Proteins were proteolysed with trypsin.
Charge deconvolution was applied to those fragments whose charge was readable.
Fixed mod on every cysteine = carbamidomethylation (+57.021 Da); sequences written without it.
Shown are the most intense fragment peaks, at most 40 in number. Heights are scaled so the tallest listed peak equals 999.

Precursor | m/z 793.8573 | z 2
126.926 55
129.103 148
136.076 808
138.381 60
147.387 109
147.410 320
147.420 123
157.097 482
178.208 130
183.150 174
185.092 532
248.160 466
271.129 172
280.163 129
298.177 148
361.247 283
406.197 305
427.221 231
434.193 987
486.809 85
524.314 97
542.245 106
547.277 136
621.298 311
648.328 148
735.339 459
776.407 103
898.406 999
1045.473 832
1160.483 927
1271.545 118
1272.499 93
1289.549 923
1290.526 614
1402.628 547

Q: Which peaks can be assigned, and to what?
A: {"136.076": "immonium Y", "157.097": "a2", "185.092": "b2", "280.163": "b3-18", "298.177": "b3", "427.221": "b4", "542.245": "b5", "621.298": "y6", "735.339": "y7", "898.406": "y8", "1045.473": "y9", "1271.545": "y11-18", "1289.549": "y11", "1402.628": "y12"}

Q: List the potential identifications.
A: SPIEDFYNGSSQSR
Estimated probability: 99%

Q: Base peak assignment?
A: Peak at m/z 898.406, assigned y8: the last 8 residues (YNGSSQSR), charge 1+.

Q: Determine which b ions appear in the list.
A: b2, b3, b4 and b5.

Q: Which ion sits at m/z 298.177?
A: The signal at m/z 298.177 is annotated b3: the first 3 residues (SPI), charge 1+.